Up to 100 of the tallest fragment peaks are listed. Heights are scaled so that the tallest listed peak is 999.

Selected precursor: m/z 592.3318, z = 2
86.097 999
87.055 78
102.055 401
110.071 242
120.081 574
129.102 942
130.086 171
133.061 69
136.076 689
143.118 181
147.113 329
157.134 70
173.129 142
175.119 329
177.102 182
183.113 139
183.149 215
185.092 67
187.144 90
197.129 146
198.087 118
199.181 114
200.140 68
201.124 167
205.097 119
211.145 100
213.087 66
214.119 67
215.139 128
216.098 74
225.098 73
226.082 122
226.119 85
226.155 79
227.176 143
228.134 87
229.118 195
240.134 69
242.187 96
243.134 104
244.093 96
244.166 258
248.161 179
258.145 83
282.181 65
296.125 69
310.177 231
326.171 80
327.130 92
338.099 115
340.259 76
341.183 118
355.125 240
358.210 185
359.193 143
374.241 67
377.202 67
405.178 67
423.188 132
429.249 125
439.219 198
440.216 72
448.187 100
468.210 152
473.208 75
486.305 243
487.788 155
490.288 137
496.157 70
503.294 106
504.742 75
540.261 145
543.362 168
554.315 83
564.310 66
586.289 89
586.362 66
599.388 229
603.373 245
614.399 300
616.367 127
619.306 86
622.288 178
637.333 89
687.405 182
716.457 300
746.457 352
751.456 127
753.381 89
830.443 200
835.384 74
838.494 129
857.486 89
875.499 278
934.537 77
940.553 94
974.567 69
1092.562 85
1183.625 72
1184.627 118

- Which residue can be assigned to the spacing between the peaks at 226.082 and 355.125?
  The match is glutamate (E): gap 129.043, residue mass 129.043.

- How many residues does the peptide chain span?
  10 residues.

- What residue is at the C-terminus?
  The residue is lysine (K).

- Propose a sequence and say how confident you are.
  [-18.0106]-ENEIILLETK (prob. 99%)

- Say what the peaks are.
  86.097 is L/I immonium | 129.102 is y1-H2O | 102.055 is E immonium | 147.113 is y1 | 716.457 is y6 | 603.373 is y5 | 355.125 is b3 | 248.161 is y2 | 130.086 is y1-NH3 | 468.210 is b4 | 359.193 is y3-H2O | 490.288 is y4 | 226.082 is b2 | 198.087 is a2 | 338.099 is b3-NH3 | 327.130 is a3 | 87.055 is N immonium | 340.259 is internal IIL | 440.216 is a4 | 377.202 is y3

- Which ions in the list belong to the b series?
  b2, b3 and b4.

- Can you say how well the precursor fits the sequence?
  The theoretical m/z is 592.3321, which gives an error of -0.5 ppm.